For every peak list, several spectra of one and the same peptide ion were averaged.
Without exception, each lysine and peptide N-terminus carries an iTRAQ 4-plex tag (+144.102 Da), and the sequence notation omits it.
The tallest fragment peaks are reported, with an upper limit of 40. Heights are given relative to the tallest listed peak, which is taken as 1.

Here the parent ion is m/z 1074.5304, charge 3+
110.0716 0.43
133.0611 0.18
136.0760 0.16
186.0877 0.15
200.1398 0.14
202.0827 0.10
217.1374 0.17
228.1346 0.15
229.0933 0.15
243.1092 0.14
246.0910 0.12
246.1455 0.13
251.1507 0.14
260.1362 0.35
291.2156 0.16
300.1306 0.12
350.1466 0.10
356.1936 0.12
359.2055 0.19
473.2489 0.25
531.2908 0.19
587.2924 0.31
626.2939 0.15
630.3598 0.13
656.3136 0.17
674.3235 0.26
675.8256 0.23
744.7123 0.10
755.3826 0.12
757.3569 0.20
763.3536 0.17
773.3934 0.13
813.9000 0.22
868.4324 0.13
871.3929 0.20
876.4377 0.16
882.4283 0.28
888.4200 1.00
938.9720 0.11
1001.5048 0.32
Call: DVNNSVDIPDHYLHILQNLSNNANMLN
Confidence: 99%
Formula: C135[13C]3H217N40[15N]O46S; Calculated mass: 3220.5693 Da; Intensity explained: 85%; Bonds covered: 15 of 26; Residues the ladder does not order: P9-H11, L16-M25
Peaks accounted for:
H immonium	110.07
y1	133.06
Y immonium	136.08
internal NA	186.09
internal NS	202.08
y2-18	228.13
internal NN	229.09
internal QN	243.11
internal NM	246.09
y2	246.15
internal LH	251.15
b1	260.14
internal NNA	300.13
internal PDH	350.15
internal LQN	356.19
b2	359.21
b3	473.25
b4	587.29
internal PDHYL	626.29
b5-18	656.31
b5	674.32
b11^2+	675.83
b6-18	755.38
b12^2+	757.36
internal PDHYLH	763.35
b6	773.39
b13^2+	813.90
b7-17	871.39
b14^2+	882.43
b7	888.42
b15^2+	938.97
b8	1001.50

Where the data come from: Organism: Plasmodium falciparum. Frag. method: HCD.